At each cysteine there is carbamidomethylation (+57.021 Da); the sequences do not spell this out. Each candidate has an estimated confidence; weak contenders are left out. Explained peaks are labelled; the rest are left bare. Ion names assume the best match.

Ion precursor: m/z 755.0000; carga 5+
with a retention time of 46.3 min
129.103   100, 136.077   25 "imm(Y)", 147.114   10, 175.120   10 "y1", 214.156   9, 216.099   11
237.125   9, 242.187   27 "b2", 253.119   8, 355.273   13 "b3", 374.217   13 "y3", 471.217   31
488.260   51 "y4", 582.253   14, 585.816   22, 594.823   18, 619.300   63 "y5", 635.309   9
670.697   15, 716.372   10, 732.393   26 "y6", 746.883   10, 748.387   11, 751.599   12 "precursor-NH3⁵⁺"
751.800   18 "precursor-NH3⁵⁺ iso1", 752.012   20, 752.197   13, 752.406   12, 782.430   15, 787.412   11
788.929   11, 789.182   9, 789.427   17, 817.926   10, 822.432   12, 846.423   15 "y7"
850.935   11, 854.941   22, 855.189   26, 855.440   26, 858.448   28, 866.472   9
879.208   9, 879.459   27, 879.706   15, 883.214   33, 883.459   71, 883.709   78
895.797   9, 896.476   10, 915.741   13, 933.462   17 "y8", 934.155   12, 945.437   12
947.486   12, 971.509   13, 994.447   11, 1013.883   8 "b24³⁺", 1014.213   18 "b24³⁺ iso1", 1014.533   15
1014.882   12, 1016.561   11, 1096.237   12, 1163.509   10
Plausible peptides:
1) LKIMEYYEKKEKQIEQQKKIQMSNLMNQAR (good)
Elemental formula: C164H276N46O49S3; Theoretical neutral mass: 3769.9681 Da; Bonds covered: 9 of 29; Precursor neutral mass: 3769.964 Da; Residues the ladder does not order: L1-K2, M4-M22, Q28-A29

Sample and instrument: organism=Homo sapiens. For digestion, trypsin was used. Fragmentation type: HCD.